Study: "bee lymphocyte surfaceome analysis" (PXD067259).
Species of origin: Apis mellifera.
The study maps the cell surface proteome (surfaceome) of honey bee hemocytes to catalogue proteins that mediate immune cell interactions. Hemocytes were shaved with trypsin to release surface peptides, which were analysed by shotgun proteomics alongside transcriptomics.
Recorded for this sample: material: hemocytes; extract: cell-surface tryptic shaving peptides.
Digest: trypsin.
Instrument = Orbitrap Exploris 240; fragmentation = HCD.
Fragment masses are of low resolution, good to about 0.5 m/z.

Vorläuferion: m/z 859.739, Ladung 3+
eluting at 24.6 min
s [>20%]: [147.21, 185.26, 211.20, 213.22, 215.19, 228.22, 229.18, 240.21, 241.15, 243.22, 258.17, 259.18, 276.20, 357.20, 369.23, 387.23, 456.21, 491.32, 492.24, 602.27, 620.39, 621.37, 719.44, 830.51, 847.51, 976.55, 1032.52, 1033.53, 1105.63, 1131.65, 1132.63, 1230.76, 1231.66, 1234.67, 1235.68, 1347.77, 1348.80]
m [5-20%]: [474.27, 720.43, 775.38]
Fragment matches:
* 147.21 = y1
* 211.20 = b2-NH3
* 228.22 = b2
* 276.20 = y2
* 357.20 = b3
* 387.23 = y3-NH3
* 474.27 = y4-NH3
* 491.32 = y4
* 492.24 = y4 M+1
* 620.39 = y5
* 621.37 = y5 M+1
* 719.44 = y6
* 720.43 = y6 M+1
* 775.38 = b7
* 830.51 = y7-NH3
* 847.51 = y7
* 976.55 = y8
* 1032.52 = b9
* 1033.53 = b9 M+1
* 1105.63 = y9
* 1131.65 = b10
* 1132.63 = b10 M+1
* 1230.76 = b11
* 1231.66 = b11 M+1
* 1234.67 = y10
* 1235.68 = y10 M+1
* 1347.77 = y11
* 1348.80 = y11 M+1
Call: VQEDSTDKEVVIEEEQVESQEK [99%]
PTMs: none | Cleavages seen: 15 of 21 | Neutral mass: 2576.195 Da